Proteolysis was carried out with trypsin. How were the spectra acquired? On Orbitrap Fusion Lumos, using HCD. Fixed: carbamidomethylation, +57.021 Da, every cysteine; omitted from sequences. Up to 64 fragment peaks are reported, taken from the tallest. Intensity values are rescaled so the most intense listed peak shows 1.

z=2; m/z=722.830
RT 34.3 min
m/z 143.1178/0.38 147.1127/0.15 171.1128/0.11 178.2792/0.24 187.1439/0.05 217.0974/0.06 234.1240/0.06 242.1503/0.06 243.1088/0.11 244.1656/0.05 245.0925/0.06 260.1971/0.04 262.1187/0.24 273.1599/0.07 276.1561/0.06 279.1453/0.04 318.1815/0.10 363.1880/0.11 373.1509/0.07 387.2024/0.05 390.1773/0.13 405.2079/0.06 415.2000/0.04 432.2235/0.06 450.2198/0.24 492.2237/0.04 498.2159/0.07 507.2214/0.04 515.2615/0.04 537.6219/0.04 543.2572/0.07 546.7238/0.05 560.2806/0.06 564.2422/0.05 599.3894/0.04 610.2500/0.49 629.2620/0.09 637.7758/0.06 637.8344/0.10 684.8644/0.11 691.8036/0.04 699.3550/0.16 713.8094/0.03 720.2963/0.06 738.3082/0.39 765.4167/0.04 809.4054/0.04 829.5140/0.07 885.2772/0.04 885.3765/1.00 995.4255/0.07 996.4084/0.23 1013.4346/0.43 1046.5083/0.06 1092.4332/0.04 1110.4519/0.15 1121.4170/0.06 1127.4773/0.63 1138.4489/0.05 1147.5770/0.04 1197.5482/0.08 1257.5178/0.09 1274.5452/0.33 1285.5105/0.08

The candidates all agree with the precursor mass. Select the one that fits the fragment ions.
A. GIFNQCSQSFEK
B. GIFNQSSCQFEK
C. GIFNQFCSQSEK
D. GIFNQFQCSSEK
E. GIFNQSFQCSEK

D
b and y ions matched in the spectrum: 13 for A, 13 for B, 15 for C, 17 for D and 14 for E.

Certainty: 99%
Fragment assignments: 143.1178 (a2) | 147.1127 (y1) | 171.1128 (b2) | 234.1240 (int. FN-CO) | 243.1088 (int. NQ) | 262.1187 (int. FN) | 276.1561 (y2) | 318.1815 (b3) | 363.1880 (y3) | 390.1773 (int. FNQ) | 415.2000 (b4-NH3) | 432.2235 (b4) | 450.2198 (y4) | 498.2159 (y8-H2O++) | 507.2214 (y8++) | 543.2572 (b5-NH3) | 560.2806 (b5) | 564.2422 (y9++) | 610.2500 (y5) | 629.2620 (y10-NH3++) | 637.7758 (y10++) | 720.2963 (y6-H2O) | 738.3082 (y6) | 885.3765 (y7) | 996.4084 (y8-NH3) | 1013.4346 (y8) | 1110.4519 (y9-NH3) | 1127.4773 (y9) | 1257.5178 (y10-NH3) | 1274.5452 (y10)